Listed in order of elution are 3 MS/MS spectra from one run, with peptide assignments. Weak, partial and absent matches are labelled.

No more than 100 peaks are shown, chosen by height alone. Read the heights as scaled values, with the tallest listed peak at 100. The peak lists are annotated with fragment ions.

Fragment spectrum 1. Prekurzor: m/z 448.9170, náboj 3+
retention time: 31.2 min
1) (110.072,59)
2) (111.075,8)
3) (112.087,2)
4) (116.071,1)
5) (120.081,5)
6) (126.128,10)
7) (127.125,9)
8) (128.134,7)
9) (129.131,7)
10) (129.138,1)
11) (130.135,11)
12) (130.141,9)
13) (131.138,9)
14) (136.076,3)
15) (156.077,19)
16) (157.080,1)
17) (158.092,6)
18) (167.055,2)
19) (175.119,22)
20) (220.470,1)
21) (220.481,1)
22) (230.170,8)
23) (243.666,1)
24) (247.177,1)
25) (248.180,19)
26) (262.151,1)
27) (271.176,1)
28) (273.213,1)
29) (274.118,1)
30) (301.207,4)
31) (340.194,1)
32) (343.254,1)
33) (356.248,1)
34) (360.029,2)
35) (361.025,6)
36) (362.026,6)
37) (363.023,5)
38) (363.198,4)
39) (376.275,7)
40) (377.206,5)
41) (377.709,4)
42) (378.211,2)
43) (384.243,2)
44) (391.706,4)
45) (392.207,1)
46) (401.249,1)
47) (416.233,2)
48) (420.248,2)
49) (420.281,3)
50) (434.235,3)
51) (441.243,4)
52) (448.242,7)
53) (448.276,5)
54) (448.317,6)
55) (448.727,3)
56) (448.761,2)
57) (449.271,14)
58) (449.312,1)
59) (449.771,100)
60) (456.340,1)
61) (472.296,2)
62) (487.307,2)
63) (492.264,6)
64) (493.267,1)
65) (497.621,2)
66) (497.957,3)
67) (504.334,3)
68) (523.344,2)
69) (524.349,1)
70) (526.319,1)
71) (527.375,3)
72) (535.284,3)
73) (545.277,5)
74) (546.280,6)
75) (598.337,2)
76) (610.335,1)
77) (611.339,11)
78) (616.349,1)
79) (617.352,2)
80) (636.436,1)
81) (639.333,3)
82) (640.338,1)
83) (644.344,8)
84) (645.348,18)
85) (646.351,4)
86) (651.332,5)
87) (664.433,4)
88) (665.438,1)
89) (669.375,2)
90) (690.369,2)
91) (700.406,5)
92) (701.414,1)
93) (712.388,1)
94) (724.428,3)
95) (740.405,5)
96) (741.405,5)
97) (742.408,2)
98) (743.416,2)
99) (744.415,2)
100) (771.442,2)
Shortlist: no confident match
Precursor neutral mass: 1343.729 Da

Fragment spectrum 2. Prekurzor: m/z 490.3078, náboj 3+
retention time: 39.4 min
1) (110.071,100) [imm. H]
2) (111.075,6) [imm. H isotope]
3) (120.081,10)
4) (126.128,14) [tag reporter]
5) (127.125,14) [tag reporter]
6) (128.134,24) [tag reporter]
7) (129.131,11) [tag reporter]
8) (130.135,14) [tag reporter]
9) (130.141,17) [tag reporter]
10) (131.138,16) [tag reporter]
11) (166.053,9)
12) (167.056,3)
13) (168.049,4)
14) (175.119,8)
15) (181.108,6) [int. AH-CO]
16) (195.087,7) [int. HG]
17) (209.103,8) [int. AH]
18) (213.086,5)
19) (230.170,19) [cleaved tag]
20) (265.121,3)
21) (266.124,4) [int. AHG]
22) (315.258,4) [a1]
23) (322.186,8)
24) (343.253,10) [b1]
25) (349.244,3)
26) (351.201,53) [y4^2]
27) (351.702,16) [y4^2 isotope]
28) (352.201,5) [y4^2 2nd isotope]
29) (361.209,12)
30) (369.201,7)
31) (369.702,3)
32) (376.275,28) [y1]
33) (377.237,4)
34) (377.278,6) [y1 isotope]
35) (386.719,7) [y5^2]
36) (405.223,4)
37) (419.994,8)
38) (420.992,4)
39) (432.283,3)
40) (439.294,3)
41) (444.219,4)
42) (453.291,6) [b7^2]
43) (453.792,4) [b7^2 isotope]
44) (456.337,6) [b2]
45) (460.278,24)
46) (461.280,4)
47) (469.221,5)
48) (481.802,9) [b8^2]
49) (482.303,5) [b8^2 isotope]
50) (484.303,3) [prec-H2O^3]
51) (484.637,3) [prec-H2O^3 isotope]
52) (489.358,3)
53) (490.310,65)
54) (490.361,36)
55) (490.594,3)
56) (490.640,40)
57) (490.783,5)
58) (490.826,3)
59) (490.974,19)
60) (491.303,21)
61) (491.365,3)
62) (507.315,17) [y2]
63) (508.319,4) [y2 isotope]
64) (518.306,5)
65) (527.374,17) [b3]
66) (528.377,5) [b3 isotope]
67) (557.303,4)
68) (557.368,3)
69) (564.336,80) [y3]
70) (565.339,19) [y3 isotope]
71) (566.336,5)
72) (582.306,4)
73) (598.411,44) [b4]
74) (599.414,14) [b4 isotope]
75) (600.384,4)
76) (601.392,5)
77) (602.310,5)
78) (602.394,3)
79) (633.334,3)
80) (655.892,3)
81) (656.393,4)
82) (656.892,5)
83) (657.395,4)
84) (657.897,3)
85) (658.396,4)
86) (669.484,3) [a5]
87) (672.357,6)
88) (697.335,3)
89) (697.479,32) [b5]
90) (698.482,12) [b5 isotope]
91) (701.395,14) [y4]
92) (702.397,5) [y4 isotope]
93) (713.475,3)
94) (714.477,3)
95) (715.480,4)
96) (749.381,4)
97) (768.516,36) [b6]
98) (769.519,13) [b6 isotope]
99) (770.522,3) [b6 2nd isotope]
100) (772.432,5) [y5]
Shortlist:
1. [+229.1629]-ILAAVAHGMK[+229.1629] (confident)
Chemical formula: C61[13C]8H119N15[15N]2O15S; Explained intensity: 64%; Species: Oceanidesulfovibrio marinus; Precursor neutral mass: 1467.902 Da; Order not fixed by the main ion series: none

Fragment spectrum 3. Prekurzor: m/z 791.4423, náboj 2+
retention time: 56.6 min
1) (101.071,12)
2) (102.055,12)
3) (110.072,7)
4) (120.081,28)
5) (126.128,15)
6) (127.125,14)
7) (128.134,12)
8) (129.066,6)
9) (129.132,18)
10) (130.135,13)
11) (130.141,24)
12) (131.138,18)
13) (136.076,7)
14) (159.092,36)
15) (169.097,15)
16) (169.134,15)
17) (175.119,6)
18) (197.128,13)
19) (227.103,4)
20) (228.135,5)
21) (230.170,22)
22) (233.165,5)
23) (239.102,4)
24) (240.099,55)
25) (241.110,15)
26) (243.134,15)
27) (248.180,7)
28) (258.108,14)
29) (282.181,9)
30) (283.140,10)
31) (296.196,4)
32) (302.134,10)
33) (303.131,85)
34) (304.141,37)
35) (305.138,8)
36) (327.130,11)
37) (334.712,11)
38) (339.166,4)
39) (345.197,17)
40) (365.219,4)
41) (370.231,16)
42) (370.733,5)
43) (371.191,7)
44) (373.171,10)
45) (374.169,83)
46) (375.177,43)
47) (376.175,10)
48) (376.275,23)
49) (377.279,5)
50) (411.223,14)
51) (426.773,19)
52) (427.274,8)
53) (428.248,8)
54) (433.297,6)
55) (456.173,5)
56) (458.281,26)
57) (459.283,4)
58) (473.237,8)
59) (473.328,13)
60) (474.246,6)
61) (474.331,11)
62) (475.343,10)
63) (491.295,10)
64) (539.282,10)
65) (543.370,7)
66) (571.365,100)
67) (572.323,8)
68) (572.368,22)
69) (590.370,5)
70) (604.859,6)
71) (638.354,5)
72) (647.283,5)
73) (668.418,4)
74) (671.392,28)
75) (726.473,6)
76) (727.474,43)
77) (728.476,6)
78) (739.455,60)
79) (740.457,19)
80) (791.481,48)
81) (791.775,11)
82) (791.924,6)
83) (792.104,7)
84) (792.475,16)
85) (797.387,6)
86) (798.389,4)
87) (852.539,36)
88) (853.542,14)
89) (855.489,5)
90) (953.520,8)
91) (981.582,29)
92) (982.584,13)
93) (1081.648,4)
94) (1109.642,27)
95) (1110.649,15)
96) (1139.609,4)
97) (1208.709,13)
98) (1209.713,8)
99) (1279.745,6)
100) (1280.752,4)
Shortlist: unidentified
Precursor neutral mass: 1580.870 Da

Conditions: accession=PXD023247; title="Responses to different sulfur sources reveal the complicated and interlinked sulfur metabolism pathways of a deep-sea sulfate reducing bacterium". The biological source of the sample is Oceanidesulfovibrio marinus. The sample: run type: fraction series; strain: CS1; material: cells. The digesting enzyme was trypsin. The measurements used Q Exactive Plus as the mass spectrometer and HCD for fragmentation.